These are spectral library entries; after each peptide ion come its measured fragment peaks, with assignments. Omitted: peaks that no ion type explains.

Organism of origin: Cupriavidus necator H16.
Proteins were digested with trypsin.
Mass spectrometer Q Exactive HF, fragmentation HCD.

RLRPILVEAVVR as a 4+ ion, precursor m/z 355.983
102.055;25 = Imm-E|112.087;1 = Imm-R-NH3|143.118;7 = int AV-CO|157.109;2 = y1-H2O|158.092;6 = y1-NH3
171.113;5 = int AV|171.149;5 = int VV-CO|175.119;40 = y1|187.132;5 = y3 2+|199.145;3 = int VV
229.119;1 = int VE|257.161;12 = y2-NH3|274.187;81 = y2|318.718;20 = b5 2+|366.748;1 = b6-NH3 2+
373.256;38 = y3|375.261;62 = b6 2+|416.281;2 = b7-NH3 2+|424.795;59 = b7 2+|427.266;1 = y4-NH3
444.293;37 = y4|480.312;1 = b8-H2O 2+|480.804;3 = b8-NH3 2+|489.317;100 = b8 2+|515.830;4 = b9-H2O 2+
524.835;32 = b9 2+|555.325;15 = y5-H2O|573.335;10 = y5|619.404;3 = b5-NH3|732.487;4 = b6-NH3
749.513;3 = b6|977.626;1 = b8
Estimated probability: 0.99

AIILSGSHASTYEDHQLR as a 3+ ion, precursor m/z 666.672
157.134;88 = a2|175.119;11 = y1|185.129;68 = b2|199.181;26 = int II-CO|227.176;14 = int II
288.203;6 = y2|298.213;41 = b3|369.151;6 = int SGSH|416.261;9 = y3|553.321;33 = y4
567.604;12 = y15 3+|605.300;14 = y16 3+|668.349;10 = y5|678.819;22 = y11 2+|722.332;8 = y12 2+
722.837;9 = y12 2+ isotope|750.845;26 = y13 2+|785.355;13 = y14-H2O 2+|794.361;100 = y14 2+|797.392;10 = y6
841.900;11 = y15-H2O 2+|842.400;14 = y15-H2O 2+ isotope|850.903;81 = y15 2+|898.435;7 = y16-H2O 2+|898.943;10 = y16-H2O 2+ isotope
907.445;67 = y16 2+|960.456;12 = y7|1061.501;14 = y8|1148.535;39 = y9|1219.573;28 = y10
Estimated probability: 0.99